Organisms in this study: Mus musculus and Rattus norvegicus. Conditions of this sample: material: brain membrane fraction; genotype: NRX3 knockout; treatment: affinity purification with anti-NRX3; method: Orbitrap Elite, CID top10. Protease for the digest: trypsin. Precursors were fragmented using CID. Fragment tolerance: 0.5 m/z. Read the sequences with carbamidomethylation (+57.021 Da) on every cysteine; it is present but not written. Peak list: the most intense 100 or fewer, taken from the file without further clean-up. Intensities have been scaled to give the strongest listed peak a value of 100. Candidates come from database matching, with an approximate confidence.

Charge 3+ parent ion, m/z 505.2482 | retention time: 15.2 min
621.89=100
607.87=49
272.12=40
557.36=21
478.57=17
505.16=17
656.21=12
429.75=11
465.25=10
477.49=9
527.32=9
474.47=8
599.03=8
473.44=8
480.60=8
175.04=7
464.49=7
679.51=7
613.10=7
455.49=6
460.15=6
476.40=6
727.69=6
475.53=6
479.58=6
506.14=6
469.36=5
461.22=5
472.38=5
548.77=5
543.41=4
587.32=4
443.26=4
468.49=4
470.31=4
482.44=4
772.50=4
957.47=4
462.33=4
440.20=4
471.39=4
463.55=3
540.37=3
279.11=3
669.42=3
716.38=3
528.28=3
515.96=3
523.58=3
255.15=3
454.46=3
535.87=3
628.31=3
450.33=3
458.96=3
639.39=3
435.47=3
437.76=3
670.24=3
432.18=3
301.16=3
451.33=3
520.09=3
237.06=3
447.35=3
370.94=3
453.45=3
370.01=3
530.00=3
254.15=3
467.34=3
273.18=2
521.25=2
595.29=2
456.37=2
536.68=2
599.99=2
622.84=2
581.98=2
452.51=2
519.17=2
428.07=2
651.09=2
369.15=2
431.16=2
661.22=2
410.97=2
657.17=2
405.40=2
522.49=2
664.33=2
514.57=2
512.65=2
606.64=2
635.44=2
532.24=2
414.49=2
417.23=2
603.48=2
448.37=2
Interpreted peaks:
175.04  y1
272.12  y2
301.16  b3
429.75  y7²⁺
527.32  b5
528.28  b5 iso1
557.36  y4
621.89  b11²⁺
656.21  b6
657.17  b6 iso1
957.47  b9
Proposed sequence: RGSPEEATEREPR (confident, 99%)
Formula: C60H100N22O24
Theoretical neutral mass: 1512.7281 Da
Intensity explained: 35%
Neutral mass: 1512.723 Da
Residues the ladder does not order: R1-S3, P4-E5, A7-E9, R10-E11